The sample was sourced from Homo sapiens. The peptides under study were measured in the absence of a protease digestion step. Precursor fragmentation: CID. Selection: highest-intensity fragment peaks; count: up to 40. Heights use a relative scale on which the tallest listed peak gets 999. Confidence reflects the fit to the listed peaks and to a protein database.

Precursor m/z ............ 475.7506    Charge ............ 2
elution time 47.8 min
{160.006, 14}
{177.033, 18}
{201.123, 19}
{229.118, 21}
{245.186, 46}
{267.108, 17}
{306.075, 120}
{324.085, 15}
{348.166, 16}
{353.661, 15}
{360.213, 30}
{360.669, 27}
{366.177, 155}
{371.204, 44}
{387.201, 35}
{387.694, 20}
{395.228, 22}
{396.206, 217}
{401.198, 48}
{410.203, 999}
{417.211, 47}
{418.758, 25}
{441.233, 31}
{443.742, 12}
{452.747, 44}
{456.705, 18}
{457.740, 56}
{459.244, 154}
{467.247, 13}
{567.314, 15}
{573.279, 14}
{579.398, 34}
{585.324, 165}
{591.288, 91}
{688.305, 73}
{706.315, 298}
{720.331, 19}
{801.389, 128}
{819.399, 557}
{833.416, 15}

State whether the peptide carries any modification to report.
None to report.

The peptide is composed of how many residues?
9 amino acid residues.

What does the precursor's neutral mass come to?
Applying (m/z − 1.00728) × 2 yields 949.487 Da.

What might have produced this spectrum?
1. EHVPGADIL (confident)

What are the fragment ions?
internal DI-CO	201.123
internal DI	229.118
y2	245.186
b2	267.108
b3-H2O	348.166
b7 2+	353.661
y3	360.213
b3	366.177
b8-H2O 2+	401.198
b8 2+	410.203
y6-H2O	567.314
b6-H2O	573.279
y6	585.324
b6	591.288
b7-H2O	688.305
b7	706.315
b8-H2O	801.389
b8	819.399